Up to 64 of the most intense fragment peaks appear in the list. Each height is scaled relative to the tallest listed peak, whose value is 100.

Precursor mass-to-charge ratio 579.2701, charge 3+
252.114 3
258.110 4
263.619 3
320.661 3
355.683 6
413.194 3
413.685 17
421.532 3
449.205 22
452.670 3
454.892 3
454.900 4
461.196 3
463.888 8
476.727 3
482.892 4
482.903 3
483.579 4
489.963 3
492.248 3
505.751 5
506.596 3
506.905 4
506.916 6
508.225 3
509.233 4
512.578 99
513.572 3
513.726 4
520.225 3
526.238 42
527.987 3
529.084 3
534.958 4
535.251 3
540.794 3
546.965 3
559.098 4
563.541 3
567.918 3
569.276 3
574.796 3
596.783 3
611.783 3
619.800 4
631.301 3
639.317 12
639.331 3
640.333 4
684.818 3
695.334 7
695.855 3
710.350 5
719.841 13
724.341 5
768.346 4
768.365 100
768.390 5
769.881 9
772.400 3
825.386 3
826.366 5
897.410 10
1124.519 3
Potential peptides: {"AEPAERGAEDALGGHQGA": "90%"}
Formula: C70H110N24O28; Theoretical neutral mass: 1734.7921 Da; Precursor error: -2.1 ppm; Intensity explained: 57%; Bonds covered: 7 of 17; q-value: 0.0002; Source protein: Corticoliberin (Crh, Q8CIT0); Residues: 121-138; Precursor neutral mass: 1734.788 Da; Order not fixed by the main ion series: A1-E2, A4-E5, R6-E9, G13-A18
What each peak is: {"258.110": "y3-NH3", "263.619": "y6²⁺", "355.683": "y8²⁺", "413.194": "y9²⁺", "512.578": "y16³⁺", "513.726": "b10²⁺", "526.238": "y6", "596.783": "b12-H2O²⁺", "619.800": "y13²⁺", "639.317": "y7", "710.350": "y8", "719.841": "y15²⁺", "768.365": "y16²⁺", "825.386": "y9"}

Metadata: The sample originates from Mus musculus. Recorded for this sample: material: cerebellum; extract: endogenous peptide extract. No protease was added before measurement. Data were collected on timsTOF HT.